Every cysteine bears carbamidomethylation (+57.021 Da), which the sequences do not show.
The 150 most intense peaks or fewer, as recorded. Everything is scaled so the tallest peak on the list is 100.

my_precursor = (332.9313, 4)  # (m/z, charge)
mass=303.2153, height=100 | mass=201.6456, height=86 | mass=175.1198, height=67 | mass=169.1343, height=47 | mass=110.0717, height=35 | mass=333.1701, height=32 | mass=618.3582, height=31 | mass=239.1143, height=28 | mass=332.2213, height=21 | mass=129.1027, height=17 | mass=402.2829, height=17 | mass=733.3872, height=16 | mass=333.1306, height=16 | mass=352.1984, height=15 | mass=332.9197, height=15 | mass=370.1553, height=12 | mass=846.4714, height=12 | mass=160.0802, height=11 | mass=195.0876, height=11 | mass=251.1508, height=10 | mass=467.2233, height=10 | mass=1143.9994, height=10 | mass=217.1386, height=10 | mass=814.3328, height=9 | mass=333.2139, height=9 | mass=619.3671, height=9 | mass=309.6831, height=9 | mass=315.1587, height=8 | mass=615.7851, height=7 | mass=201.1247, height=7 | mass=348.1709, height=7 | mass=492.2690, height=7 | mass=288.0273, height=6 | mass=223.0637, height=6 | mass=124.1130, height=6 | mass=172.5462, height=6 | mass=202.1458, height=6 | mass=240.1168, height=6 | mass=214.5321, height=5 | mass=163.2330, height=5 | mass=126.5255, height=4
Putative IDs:
* LMTHLDTDVKR - very high
Elemental formula: C56H97N17O18S | Protein match: Chaperone Ric-8A (RIC8A, Q9NPQ8) | Position in protein: 380-390 | Organism: Homo sapiens | Neutral mass: 1327.696 Da
Fragment assignments:
- y1, 175.1198
- y2, 303.2153
- y3, 402.2829
- y3²⁺, 201.6456
- y5, 618.3582
- y5²⁺, 309.6831
- y6, 733.3872
- y7, 846.4714
- y8²⁺, 492.2690
- a2, 217.1386
- int. TH, 239.1143
- int. HL, 251.1508
- int. THL, 352.1984
- int. MTH, 370.1553
- int. THLD, 467.2233
- immonium H, 110.0717
- y3²⁺ 13C, 202.1458
- int. TH 13C, 240.1168
- y5 13C, 619.3671

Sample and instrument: The analysed material came from Homo sapiens. The digesting enzyme was trypsin. MS2 fragmentation method: HCD.